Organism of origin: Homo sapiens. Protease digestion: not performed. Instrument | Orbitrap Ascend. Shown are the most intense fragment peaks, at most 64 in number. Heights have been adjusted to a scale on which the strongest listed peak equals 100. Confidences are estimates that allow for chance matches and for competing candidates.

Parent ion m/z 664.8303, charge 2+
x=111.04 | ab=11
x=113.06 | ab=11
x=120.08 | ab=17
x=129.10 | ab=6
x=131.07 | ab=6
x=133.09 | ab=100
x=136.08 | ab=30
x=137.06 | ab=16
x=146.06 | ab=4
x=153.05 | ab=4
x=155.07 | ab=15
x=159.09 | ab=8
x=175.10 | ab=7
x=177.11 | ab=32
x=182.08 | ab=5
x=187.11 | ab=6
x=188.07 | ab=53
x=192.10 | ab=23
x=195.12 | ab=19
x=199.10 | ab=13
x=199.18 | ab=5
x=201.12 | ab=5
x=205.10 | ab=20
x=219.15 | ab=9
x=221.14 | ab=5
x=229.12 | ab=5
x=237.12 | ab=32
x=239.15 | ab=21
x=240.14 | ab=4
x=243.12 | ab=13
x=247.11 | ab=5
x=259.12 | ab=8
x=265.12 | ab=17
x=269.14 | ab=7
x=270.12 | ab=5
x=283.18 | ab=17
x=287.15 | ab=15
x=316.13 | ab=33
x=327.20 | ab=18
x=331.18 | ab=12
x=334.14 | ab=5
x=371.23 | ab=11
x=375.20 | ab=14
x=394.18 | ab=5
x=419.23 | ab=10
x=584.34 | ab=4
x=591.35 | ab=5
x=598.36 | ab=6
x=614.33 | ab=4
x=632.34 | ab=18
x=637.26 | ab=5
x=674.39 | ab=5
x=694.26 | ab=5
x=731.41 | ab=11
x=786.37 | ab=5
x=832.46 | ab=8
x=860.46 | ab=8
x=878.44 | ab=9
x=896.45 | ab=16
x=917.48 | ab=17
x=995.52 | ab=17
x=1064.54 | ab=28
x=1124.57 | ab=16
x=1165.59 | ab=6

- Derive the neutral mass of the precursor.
  The m/z less the proton mass (1.00728), all multiplied by 2, is 1327.646 Da.

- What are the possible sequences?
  {"YTFDQKIVEW": "99%"}

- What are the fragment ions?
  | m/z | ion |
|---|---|
| 120.08 | F immonium |
| 136.08 | Y immonium |
| 159.09 | W immonium |
| 205.10 | y(1) |
| 237.12 | a(2) |
| 247.11 | b(2)-H2O |
| 265.12 | b(2) |
| 316.13 | y(2)-H2O |
| 334.14 | y(2) |
| 394.18 | b(3)-H2O |
| 637.26 | b(5)-H2O |
| 674.39 | y(5) |
| 878.44 | b(7)-H2O |
| 896.45 | b(7) |
| 917.48 | y(7) |
| 995.52 | b(8) |
| 1064.54 | y(8) |
| 1124.57 | b(9) |
| 1165.59 | y(9) |